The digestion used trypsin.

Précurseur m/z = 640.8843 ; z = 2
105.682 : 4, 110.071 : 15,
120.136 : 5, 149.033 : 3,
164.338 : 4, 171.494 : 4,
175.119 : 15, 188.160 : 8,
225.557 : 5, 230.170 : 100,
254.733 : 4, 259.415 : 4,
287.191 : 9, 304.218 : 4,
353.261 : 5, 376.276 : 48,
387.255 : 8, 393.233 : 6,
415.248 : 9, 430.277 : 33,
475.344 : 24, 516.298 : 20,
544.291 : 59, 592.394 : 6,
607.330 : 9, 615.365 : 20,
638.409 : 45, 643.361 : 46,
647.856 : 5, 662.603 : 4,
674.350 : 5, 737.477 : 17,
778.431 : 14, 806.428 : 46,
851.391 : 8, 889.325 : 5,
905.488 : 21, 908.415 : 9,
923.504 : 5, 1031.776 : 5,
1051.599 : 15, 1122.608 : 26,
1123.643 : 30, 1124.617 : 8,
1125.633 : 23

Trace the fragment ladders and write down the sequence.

The precursor ion at m/z 640.8843 carries charge 2+, so its neutral mass is 1279.754 Da.

Beginning at water plus a proton (19.018), read the y ions from the C-terminus:
y1 376.276: +357.258 = K(+229.16)
y2 475.344: +99.068 = V
y3 638.409: +163.065 = Y
y4 737.477: +99.068 = V
Final y -> MH+: 543.28 = a gap that may be Q + W, after taking off the terminal +229.16 (this step gives no order)

b series read N-terminus first; origin at a proton (1.007):
b1 287.191: +286.184 = G with the terminal +229.16
b2 415.248: +128.057 = Q
b3 544.291: +129.043 = E
b4 643.361: +99.070 = V
b5 806.428: +163.067 = Y
b6 905.488: +99.060 = V
Remainder from the last b ion to MH+ minus water: 357.26 = K(+229.16)

Answer: the peptide is [TMT6plex]-GQEVYVK[TMT6plex], with calculated mass 1279.754 Da.

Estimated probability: 0.99
Annotation: 230.170 (tag ion) | 287.191 (b1) | 376.276 (y1) | 387.255 (a2) | 415.248 (b2) | 475.344 (y2) | 516.298 (a3) | 544.291 (b3) | 615.365 (a4) | 638.409 (y3) | 643.361 (b4) | 737.477 (y4) | 778.431 (a5) | 806.428 (b5) | 905.488 (b6)